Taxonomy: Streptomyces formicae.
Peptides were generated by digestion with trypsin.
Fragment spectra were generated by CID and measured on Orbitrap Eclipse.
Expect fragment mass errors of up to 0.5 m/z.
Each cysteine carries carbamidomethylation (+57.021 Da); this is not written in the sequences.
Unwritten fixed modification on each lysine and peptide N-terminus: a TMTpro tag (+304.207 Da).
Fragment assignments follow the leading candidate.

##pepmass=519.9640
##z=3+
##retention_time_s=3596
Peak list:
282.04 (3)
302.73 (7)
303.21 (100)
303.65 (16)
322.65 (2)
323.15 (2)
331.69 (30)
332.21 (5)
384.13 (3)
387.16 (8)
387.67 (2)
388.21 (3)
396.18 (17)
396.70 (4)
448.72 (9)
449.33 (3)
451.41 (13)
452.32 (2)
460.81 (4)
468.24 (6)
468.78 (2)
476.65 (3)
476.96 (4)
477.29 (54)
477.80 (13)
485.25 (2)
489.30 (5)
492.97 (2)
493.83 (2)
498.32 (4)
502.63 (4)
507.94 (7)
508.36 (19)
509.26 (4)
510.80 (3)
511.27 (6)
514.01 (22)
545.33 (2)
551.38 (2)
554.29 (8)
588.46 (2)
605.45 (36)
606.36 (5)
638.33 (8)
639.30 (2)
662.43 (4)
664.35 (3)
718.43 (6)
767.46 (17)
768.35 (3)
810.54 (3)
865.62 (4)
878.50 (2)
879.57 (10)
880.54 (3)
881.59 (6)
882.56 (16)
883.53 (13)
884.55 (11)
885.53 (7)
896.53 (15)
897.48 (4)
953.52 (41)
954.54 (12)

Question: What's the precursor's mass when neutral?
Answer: 1556.870 Da. Working: subtract the proton mass 1.00728 from the m/z, then multiply by 3.

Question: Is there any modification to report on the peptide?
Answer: The answer is no.

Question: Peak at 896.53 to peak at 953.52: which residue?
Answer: That is a gap of 56.99, so it matches glycine (G) (residue mass 57.02).

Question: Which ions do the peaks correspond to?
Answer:
303.21 → y3^2+
331.69 → y4^2+
396.18 → y5^2+
448.72 → b5^2+
451.41 → y1
452.32 → y1 isotope
460.81 → y6^2+
477.29 → b6^2+
508.36 → y2
509.26 → y2 isotope
514.01 → parent-18^3+
554.29 → b8^2+
605.45 → y3
606.36 → y3 isotope
638.33 → b3
639.30 → b3 isotope
662.43 → y4
767.46 → b4
768.35 → b4 isotope
878.50 → b5-18
896.53 → b5
897.48 → b5 isotope
953.52 → b6
954.54 → b6 isotope

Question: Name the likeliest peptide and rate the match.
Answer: SFVEEGPGK
How sure: 0.99

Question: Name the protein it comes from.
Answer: enoyl-CoA hydratase (KY5_5599, A0A291QGH4), residues 243 to 251 (shared; other genes: 1).

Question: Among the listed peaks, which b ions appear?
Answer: b3, b4, b5, b6 and b8.